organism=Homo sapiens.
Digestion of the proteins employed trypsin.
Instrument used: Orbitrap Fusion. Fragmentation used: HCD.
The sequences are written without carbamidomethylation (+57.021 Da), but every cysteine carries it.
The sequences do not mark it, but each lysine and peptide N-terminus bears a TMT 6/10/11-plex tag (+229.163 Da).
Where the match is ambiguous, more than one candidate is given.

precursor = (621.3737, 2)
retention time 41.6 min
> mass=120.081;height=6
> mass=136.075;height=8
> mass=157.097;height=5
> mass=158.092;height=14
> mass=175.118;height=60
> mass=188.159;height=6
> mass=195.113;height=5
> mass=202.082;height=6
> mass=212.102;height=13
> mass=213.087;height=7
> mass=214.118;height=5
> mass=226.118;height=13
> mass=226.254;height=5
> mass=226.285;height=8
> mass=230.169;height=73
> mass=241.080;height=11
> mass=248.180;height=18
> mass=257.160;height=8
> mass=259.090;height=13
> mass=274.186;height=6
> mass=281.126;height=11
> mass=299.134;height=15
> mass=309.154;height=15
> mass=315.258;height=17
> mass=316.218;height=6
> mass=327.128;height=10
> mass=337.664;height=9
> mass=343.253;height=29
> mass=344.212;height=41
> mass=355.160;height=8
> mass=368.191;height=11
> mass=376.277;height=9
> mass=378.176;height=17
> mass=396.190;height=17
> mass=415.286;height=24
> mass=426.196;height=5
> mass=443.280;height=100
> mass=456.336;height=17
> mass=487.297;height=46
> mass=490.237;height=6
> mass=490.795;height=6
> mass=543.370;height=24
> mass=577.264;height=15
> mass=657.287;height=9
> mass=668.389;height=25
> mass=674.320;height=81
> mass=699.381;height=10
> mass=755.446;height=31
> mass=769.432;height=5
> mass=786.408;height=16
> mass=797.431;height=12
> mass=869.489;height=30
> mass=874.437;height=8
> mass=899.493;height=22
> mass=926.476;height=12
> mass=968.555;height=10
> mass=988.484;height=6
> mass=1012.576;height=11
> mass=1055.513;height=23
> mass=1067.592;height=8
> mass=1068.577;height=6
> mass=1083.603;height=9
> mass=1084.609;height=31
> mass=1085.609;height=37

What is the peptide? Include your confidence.
LLSPDNVVR - secure, 99%

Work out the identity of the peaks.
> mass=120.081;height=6 ?
> mass=136.075;height=8 ?
> mass=157.097;height=5 ?
> mass=158.092;height=14 y1-NH3+
> mass=175.118;height=60 y1+
> mass=188.159;height=6 ?
> mass=195.113;height=5 ?
> mass=202.082;height=6 ?
> mass=212.102;height=13 ?
> mass=213.087;height=7 ?
> mass=214.118;height=5 ?
> mass=226.118;height=13 ?
> mass=226.254;height=5 ?
> mass=226.285;height=8 ?
> mass=230.169;height=73 tag ion
> mass=241.080;height=11 ?
> mass=248.180;height=18 ?
> mass=257.160;height=8 y2-NH3+
> mass=259.090;height=13 ?
> mass=274.186;height=6 y2+
> mass=281.126;height=11 ?
> mass=299.134;height=15 ?
> mass=309.154;height=15 ?
> mass=315.258;height=17 a1+
> mass=316.218;height=6 ?
> mass=327.128;height=10 PDN internal
> mass=337.664;height=9 ?
> mass=343.253;height=29 b1+
> mass=344.212;height=41 ?
> mass=355.160;height=8 ?
> mass=368.191;height=11 ?
> mass=376.277;height=9 ?
> mass=378.176;height=17 ?
> mass=396.190;height=17 ?
> mass=415.286;height=24 ?
> mass=426.196;height=5 PDNV internal
> mass=443.280;height=100 ?
> mass=456.336;height=17 b2+
> mass=487.297;height=46 y4+
> mass=490.237;height=6 ?
> mass=490.795;height=6 ?
> mass=543.370;height=24 b3+
> mass=577.264;height=15 ?
> mass=657.287;height=9 ?
> mass=668.389;height=25 ?
> mass=674.320;height=81 ?
> mass=699.381;height=10 y6+
> mass=755.446;height=31 b5+
> mass=769.432;height=5 ?
> mass=786.408;height=16 y7+
> mass=797.431;height=12 ?
> mass=869.489;height=30 b6+
> mass=874.437;height=8 ?
> mass=899.493;height=22 y8+
> mass=926.476;height=12 ?
> mass=968.555;height=10 b7+
> mass=988.484;height=6 ?
> mass=1012.576;height=11 ?
> mass=1055.513;height=23 ?
> mass=1067.592;height=8 ?
> mass=1068.577;height=6 ?
> mass=1083.603;height=9 ?
> mass=1084.609;height=31 ?
> mass=1085.609;height=37 ?